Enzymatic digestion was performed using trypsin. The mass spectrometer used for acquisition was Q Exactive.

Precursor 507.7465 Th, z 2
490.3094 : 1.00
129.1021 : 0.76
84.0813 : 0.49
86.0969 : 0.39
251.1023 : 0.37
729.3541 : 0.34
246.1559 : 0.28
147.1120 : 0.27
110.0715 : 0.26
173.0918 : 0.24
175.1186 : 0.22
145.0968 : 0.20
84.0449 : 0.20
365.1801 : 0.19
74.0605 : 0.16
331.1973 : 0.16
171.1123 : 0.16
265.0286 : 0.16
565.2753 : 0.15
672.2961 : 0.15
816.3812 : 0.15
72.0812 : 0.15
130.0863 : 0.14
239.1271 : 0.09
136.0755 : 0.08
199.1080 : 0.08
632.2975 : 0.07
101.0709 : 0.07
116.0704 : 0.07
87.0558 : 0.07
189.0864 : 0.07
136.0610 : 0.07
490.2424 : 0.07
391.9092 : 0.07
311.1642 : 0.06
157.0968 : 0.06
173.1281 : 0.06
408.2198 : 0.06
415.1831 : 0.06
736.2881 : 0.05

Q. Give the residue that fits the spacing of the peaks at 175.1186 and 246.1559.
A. Taking the difference yields 71.0373, in agreement with alanine (A), residue mass 71.0371.

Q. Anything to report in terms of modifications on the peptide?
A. No, nothing to report.

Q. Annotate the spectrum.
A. y1 +R 175.12, y2 +A 246.16, y6 632.30, y7 +P 729.35, y7++ 365.18, y8 +S 816.38, b2 +TP 199.11, a1 74.06, a2 171.11, immonium E-H2O 84.04

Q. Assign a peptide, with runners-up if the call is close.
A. TPSPAAEDAR
Estimated confidence: confident, 99%